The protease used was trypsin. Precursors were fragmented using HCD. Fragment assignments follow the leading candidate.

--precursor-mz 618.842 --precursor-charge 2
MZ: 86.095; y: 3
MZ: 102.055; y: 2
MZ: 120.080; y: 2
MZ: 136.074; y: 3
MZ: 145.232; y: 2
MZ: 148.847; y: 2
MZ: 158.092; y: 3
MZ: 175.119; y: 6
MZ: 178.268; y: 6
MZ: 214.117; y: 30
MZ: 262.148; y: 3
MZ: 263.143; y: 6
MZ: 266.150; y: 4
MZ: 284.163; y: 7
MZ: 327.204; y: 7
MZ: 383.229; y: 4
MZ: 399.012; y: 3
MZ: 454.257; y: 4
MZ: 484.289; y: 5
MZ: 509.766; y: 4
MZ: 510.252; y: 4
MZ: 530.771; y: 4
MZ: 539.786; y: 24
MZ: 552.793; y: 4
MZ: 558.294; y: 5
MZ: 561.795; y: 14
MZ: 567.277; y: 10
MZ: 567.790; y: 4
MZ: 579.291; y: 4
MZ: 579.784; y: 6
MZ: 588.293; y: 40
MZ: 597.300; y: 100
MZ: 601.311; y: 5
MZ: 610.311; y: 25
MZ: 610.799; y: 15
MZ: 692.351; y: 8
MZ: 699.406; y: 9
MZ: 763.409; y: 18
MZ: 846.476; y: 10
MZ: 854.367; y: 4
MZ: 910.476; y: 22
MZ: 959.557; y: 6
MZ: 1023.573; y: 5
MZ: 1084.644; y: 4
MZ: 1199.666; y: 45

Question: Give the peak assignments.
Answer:
86.095	Imm-L/I
120.080	Imm-F
158.092	y1-NH3
175.119	y1
214.117	b2
262.148	y2
327.204	b3
699.406	y7-CH4SO
763.409	y7
846.476	y8-CH4SO
910.476	y8
959.557	y9-CH4SO
1023.573	y9

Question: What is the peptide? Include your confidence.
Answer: VNIFAGM(+15.99)IISR (very high)

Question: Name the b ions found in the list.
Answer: b2 and b3.